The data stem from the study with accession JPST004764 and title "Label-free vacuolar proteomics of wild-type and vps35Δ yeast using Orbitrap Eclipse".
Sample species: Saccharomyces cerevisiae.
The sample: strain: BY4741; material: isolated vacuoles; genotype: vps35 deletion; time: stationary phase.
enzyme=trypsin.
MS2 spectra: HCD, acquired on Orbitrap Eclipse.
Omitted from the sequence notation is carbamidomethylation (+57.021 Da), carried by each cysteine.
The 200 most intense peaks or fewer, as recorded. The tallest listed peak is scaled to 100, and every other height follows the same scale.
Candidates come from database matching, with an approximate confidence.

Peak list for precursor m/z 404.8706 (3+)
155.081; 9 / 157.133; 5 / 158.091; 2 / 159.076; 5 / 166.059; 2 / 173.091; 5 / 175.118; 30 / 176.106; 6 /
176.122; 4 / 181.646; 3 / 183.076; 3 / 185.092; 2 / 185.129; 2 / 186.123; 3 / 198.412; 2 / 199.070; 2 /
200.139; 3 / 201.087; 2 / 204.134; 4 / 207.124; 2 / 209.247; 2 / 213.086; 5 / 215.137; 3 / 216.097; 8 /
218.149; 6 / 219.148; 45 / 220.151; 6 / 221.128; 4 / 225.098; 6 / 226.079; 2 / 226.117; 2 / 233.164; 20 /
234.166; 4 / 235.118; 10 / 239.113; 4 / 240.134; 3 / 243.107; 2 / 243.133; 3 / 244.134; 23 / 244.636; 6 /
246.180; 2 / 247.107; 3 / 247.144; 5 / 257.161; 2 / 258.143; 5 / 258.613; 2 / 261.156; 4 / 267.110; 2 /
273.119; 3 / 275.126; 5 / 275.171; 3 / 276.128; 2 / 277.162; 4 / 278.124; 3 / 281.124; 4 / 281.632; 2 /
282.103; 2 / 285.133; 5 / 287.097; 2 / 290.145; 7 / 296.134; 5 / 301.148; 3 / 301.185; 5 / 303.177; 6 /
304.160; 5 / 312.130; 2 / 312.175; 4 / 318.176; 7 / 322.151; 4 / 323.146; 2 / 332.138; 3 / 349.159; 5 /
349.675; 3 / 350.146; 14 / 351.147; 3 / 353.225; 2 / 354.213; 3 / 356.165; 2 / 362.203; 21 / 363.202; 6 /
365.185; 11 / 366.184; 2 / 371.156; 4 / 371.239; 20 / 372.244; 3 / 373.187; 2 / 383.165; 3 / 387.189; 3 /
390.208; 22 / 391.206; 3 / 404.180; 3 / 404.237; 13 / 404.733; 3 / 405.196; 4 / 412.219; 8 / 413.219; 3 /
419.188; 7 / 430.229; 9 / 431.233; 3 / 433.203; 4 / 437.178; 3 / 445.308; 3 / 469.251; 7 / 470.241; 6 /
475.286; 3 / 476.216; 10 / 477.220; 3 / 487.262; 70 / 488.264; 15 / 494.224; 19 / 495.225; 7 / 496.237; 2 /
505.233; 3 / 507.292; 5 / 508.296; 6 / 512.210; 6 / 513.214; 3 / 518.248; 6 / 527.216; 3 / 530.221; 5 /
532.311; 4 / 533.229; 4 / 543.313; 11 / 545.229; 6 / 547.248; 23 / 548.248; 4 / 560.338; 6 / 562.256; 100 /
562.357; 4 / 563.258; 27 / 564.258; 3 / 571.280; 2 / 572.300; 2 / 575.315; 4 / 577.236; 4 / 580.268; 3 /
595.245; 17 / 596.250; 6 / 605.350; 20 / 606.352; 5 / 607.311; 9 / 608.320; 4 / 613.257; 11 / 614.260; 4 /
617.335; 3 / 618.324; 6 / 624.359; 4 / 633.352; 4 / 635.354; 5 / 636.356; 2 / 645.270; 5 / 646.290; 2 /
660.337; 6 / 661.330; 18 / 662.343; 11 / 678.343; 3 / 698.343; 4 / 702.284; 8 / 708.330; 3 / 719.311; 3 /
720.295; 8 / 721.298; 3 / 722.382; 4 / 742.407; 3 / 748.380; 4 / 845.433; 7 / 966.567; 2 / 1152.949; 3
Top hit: ASHSETLPSQR (99%)
Chemical formula: C49H81N17O19
Mass error: +0.4 ppm
Bonds covered: 10 of 10
Protein's organism: Saccharomyces cerevisiae
Residues the ladder does not order: none
Identified fragments: y_1 175.118, y_2 303.177, y_3 390.208, y_4 487.262, y_4^2+ 244.134, y_10^2+ 571.280, b_2 159.076, b_3 296.134, b_4 383.165, b_5 512.210, b_6 613.257, y_1-NH3 158.091, y_4-H2O 469.251, b_3-H2O 278.124, b_6-H2O 595.245, b_7-H2O 708.330, int. SHS 312.130, y_1 isotope 176.122, y_4^2+ isotope 244.636, y_4 isotope 488.264, b_5 isotope 513.214, b_6-H2O isotope 596.250, b_6 isotope 614.260